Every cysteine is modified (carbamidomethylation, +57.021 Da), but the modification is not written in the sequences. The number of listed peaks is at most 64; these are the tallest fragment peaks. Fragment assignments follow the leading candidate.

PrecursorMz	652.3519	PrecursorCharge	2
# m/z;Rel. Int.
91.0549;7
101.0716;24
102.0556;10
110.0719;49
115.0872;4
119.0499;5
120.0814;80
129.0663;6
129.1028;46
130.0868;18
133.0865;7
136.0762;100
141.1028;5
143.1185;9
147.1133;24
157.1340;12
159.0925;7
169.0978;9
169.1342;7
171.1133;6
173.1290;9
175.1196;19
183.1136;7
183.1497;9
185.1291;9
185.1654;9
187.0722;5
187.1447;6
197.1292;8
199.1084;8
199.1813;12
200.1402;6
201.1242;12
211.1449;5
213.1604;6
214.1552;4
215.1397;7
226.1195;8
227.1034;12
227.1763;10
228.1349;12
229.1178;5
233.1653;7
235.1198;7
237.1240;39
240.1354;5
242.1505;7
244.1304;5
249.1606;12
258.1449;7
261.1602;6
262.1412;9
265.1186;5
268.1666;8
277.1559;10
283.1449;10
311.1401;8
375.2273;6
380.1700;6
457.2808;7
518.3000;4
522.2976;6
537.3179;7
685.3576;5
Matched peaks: y1 (147.11); y2 (262.14); y3 (375.23); y4 (522.30); y5 (685.36); b2 (265.12); y1-H2O (129.10); y1-NH3 (130.09); y2-H2O (244.13); a2 (237.12); int YQLI (518.30); Imm-Q (101.07); Imm-F (120.08); Imm-Y (136.08)
Top candidate: TYQLIYFLDK - 0.99
Molecular formula: C64H94N12O17
Mass error: +2.5 ppm
Intensity explained: 46%
Bonds covered: 6 of 9
Measured neutral mass: 1302.689 Da
Residues the ladder does not order: T1-Y2, Q3-I5

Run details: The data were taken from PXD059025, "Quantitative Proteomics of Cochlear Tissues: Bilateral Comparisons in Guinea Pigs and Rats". The study covers Rattus norvegicus and Cavia porcellus. Recorded for this sample: run type: fraction series; material: cochlea (whole tissue); health: healthy; extract: SDS-PAGE in-gel trypsin digest; fraction: gel slice 4. The enzyme used for digestion was trypsin. The instrument was Q Exactive, and the fragmentation method was HCD.